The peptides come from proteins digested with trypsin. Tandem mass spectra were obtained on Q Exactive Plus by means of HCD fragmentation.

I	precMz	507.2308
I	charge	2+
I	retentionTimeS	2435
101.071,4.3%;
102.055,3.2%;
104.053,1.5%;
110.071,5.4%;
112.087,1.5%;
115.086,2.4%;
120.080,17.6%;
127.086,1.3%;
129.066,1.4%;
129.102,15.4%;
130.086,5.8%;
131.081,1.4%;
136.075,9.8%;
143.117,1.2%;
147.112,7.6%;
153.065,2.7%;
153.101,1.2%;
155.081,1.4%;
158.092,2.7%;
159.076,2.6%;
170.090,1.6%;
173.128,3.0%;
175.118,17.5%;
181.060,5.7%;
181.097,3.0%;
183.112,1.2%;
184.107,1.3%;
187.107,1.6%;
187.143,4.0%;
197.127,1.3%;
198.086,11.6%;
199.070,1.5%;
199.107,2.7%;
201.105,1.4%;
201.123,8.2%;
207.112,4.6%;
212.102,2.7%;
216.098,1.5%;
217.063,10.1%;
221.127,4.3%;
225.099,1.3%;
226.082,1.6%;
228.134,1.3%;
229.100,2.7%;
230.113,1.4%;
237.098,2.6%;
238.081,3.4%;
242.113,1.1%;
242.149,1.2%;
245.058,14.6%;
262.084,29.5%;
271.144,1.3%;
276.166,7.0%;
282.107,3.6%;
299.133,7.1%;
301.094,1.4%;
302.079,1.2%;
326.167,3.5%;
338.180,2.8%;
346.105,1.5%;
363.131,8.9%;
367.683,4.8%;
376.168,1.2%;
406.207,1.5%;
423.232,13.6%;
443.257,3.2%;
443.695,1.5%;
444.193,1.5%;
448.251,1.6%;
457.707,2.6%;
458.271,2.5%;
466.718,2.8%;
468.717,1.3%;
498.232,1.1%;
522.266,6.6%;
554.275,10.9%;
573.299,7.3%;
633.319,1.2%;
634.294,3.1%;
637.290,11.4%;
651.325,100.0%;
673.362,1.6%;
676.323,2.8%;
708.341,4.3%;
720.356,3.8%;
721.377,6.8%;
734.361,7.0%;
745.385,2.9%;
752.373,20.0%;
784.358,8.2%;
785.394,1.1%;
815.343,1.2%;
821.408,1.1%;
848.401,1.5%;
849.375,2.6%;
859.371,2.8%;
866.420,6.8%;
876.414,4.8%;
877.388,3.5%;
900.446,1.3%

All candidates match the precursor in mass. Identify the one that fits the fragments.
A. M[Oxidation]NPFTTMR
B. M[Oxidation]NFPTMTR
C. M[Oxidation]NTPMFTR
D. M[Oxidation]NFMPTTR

Option C.

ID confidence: 99%
Matched peaks: 651.325 is y5+, 262.084 is b2+, 752.373 is y6+, 120.080 is imm. F, 175.118 is y1+, 245.058 is b2-NH3+, 423.232 is y3+, 198.086 is b2-CH4SO+, 554.275 is y4+, 363.131 is b3+, 299.133 is b3-CH4SO+, 734.361 is y6-H2O+, 276.166 is y2+, 866.420 is y7+, 367.683 is y6-H2O++, 326.167 is y5++, 634.294 is y5-NH3+, 181.097 is internal TP-H2O, 199.107 is internal TP, 229.100 is internal PM, 158.092 is y1-NH3+, 104.053 is imm. M, 406.207 is y3-NH3+, 216.098 is internal NT, 112.087 is imm. R-NH3, 346.105 is b3-NH3+, 444.193 is internal NTPM, 848.401 is y7-H2O+, 201.105 is internal PM-CO, 633.319 is y5-H2O+, 376.168 is internal PMF